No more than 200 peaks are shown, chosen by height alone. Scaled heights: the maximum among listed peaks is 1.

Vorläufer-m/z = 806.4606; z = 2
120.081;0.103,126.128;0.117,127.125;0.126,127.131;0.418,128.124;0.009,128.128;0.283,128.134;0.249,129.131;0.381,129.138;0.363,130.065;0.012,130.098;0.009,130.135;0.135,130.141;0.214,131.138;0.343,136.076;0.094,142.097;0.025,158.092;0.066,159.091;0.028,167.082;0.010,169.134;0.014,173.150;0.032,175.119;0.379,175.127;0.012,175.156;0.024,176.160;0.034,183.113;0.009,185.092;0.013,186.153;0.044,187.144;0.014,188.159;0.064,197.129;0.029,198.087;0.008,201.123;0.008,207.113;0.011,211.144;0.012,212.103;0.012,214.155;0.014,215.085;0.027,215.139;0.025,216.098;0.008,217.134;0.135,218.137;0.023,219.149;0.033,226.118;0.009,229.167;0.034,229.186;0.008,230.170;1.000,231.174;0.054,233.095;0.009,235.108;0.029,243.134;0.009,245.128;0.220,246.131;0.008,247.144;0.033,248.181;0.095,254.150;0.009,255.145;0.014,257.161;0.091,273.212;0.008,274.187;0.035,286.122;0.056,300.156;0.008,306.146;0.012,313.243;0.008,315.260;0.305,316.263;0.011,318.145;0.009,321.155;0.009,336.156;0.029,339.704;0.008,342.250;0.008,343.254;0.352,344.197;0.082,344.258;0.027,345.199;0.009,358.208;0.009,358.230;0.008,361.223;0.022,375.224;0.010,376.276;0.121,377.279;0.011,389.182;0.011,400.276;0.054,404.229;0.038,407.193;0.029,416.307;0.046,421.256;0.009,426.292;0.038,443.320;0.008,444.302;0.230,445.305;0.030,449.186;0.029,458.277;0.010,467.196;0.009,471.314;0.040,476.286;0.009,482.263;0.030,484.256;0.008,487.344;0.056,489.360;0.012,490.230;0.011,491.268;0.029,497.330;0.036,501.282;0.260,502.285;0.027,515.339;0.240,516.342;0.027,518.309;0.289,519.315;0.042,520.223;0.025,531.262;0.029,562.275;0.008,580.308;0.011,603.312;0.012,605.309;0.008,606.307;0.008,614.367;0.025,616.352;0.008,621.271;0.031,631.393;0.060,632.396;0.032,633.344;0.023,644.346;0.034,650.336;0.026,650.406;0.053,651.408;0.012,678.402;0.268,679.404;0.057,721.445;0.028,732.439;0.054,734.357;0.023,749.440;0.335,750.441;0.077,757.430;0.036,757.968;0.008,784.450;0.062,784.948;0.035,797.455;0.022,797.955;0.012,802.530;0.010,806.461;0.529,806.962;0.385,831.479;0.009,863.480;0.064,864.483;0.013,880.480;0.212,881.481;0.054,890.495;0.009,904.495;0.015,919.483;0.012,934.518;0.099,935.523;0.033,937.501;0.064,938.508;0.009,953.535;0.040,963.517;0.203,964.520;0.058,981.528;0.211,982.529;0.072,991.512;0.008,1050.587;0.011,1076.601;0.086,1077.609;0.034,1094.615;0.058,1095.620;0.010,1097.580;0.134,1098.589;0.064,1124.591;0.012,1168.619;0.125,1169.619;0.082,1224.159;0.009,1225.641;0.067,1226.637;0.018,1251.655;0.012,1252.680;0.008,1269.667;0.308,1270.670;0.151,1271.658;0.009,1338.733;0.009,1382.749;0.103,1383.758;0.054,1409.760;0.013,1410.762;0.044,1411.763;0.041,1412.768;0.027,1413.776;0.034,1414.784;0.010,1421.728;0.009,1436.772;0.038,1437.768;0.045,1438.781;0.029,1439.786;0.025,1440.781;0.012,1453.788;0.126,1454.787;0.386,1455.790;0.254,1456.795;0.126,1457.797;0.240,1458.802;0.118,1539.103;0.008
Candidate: [TMT6plex]-LTAYAMTIPFVR (0.99)
Molecular formula: C73[13C]4H123N16[15N]O18S
Monoisotopic mass: 1610.9057 Da
Matched intensity: 77%
Cleavages seen: 11 of 11
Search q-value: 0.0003
Source protein: Trifunctional enzyme subunit alpha, mitochondrial (HADHA, P40939)
Position in protein: 268-279
Neutral mass: 1610.907 Da
Fragment matches: 120.08 [immonium F]; 126.13 [reporter]; 127.13 [reporter]; 127.13 [reporter]; 128.12 [reporter]; 128.13 [reporter]; 128.13 [reporter]; 129.13 [reporter]; 129.14 [reporter]; 130.14 [reporter]; 130.14 [reporter]; 131.14 [reporter]; 136.08 [immonium Y]; 158.09 [y1-NH3]; 175.12 [y1]; 187.14 [internal TI-CO]; 197.13 [internal TI-H2O]; 207.11 [internal AY-CO]; 211.14 [internal IP]; 215.09 [internal MT-H2O]; 215.14 [internal TI]; 217.13 [internal PF-CO]; 218.14 [internal PF-CO iso1]; 219.15 [internal FV-CO]; 230.17 [whole tag]; 231.17 [whole tag iso1]; 233.10 [internal MT]; 235.11 [internal AY]; 245.13 [internal PF]; 246.13 [internal PF iso1]; 247.14 [internal FV]; 257.16 [y2-NH3]; 274.19 [y2]; 306.15 [internal AYA]; 315.26 [a1]; 316.26 [a1 iso1]; 318.15 [internal TAY-H2O]; 336.16 [internal TAY]; 343.25 [b1]; 344.20 [internal PFV]; 344.26 [b1 iso1]; 345.20 [internal PFV iso1]; 358.21 [y6-NH3^2]; 404.23 [y3-NH3]; 407.19 [internal TAYA]; 416.31 [a2]; 421.26 [y3]; 426.29 [b2-H2O]; 444.30 [b2]; 445.31 [b2 iso1]; 467.20 [internal YAMT]; 487.34 [a3]; 497.33 [b3-H2O]; 501.28 [y4-NH3]; 502.29 [y4-NH3 iso1]; 515.34 [b3]; 516.34 [b3 iso1]; 518.31 [y4]; 519.32 [y4 iso1]; 614.37 [y5-NH3]; 631.39 [y5]; 632.40 [y5 iso1]; 650.41 [a4]; 651.41 [a4 iso1]; 678.40 [b4]; 679.40 [b4 iso1]; 721.45 [a5]; 732.44 [y6]; 749.44 [b5]; 750.44 [b5 iso1]; 797.46 [precursor-H2O^2]; 797.96 [precursor-H2O^2 iso1]; 806.46 [precursor^2]; 806.96 [precursor^2 iso1]; 863.48 [y7]; 864.48 [y7 iso1]; 880.48 [b6]; 881.48 [b6 iso1]; 934.52 [y8]; 935.52 [y8 iso1]; 953.54 [a7]; 963.52 [b7-H2O]; 964.52 [b7-H2O iso1]; 981.53 [b7]; 982.53 [b7 iso1]; 1076.60 [b8-H2O]; 1077.61 [b8-H2O iso1]; 1094.62 [b8]; 1095.62 [b8 iso1]; 1097.58 [y9]; 1098.59 [y9 iso1]; 1168.62 [y10]; 1169.62 [y10 iso1]; 1251.66 [y11-H2O]; 1269.67 [y11]; 1270.67 [y11 iso1]; 1338.73 [b10]

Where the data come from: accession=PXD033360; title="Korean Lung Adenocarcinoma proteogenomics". The sample analysed here came from Homo sapiens. The sample: material: lung tissue; clinical group: never-smoker lung adenocarcinoma without EGFR or ALK alteration; extract: tryptic peptides, high-pH reversed-phase fraction, global proteome; fraction: 6. Digestion of the proteins employed trypsin. Data were collected with HCD fragmentation on Q Exactive.